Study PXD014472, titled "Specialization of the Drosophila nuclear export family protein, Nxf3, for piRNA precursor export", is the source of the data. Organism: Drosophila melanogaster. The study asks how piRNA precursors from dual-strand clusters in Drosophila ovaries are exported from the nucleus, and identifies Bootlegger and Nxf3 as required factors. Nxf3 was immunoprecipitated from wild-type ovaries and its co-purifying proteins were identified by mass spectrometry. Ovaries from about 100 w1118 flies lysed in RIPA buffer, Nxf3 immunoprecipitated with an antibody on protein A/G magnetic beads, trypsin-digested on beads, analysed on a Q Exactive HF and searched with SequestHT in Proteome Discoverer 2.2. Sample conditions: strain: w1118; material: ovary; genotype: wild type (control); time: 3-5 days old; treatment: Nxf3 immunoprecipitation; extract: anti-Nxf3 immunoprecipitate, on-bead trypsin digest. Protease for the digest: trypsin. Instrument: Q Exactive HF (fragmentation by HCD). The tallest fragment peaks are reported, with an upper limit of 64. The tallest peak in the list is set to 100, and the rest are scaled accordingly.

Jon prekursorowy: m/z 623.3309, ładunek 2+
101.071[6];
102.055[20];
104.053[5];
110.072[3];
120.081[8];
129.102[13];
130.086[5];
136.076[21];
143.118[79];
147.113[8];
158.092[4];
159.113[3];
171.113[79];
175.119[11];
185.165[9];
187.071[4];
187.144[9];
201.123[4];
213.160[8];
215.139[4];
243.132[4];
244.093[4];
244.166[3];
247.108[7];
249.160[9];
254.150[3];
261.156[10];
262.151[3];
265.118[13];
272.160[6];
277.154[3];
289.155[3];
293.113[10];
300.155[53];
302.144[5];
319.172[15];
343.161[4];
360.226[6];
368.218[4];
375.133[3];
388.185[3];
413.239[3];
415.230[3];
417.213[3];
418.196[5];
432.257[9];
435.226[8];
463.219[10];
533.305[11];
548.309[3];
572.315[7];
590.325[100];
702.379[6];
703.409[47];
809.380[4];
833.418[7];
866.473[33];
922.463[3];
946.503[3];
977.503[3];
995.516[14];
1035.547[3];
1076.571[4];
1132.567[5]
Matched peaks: {"102.055": "imm E", "104.053": "imm M", "129.102": "y1-H2O", "130.086": "y1-NH3", "143.118": "a2", "147.113": "y1", "171.113": "b2", "261.156": "y2", "272.160": "a3", "300.155": "b3", "343.161": "NEV internal", "360.226": "y3", "375.133": "MNE internal", "413.239": "b4", "417.213": "y7 2+", "702.379": "y6", "833.418": "y7", "946.503": "y8", "1132.567": "y10"}
Plausible peptides:
* IGELMNEVVNK	very strong, 99%
Modified residues: none
Molecular formula: C53H92N14O18S
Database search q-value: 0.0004
Source protein: Tripeptidyl-peptidase 2 (TppII, Q9V6K1)
Residues: 440-450
Organism: Drosophila melanogaster
Observed mass: 1244.647 Da
Residues the ladder does not order: N6-V8